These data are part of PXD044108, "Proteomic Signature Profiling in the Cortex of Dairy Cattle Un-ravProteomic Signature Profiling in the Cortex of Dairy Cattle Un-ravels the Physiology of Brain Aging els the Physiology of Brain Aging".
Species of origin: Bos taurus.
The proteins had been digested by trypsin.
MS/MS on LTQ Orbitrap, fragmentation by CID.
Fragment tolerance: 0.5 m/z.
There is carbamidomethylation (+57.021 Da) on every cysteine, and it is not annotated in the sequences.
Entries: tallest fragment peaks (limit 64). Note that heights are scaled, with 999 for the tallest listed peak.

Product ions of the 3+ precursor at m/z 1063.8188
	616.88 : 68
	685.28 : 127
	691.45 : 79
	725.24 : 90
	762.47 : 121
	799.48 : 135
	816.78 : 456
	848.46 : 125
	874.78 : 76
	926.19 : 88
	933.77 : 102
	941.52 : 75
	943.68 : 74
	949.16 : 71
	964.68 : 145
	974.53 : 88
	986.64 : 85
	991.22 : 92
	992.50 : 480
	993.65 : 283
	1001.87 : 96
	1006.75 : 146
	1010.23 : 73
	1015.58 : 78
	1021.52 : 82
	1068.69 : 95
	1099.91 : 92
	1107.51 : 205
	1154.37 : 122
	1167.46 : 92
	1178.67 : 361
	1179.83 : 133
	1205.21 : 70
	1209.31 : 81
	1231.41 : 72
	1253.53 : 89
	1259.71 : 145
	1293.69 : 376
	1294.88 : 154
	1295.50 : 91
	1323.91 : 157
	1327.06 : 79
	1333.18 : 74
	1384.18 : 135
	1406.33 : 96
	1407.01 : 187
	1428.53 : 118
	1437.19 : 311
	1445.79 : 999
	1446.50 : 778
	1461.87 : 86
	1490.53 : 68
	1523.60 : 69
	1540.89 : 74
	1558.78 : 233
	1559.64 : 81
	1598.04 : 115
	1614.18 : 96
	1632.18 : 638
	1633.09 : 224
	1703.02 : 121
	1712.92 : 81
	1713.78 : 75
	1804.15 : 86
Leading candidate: NGQPESEDKYHTTAPQLDADGSYFLYSR, confident, 99%
Modified residues: none; Elemental formula: C139H201N37O50; Error: +0.7 ppm
Assigned peaks:
- 1445.79: y25 2+
- 992.50: y8
- 816.78: y14 2+
- 1293.69: y11
- 1178.67: y10
- 993.65: y8 iso1
- 1558.78: b14
- 1107.51: y9
- 1407.01: y12
- 1323.91: y23-H2O 2+
- 1294.88: y11 iso1
- 1006.75: b18 2+
- 1179.83: y10 iso1
- 685.28: y5
- 848.46: y6
- 1703.02: y15
- 1167.46: y20 2+
- 1099.91: b20 2+
- 1253.53: b23 2+
- 974.53: y8-H2O
- 1804.15: y16
- 1021.52: y18 2+
- 1559.64: b14 iso1
- 1327.06: b24 2+
- 1540.89: b14-H2O
- 949.16: b17 2+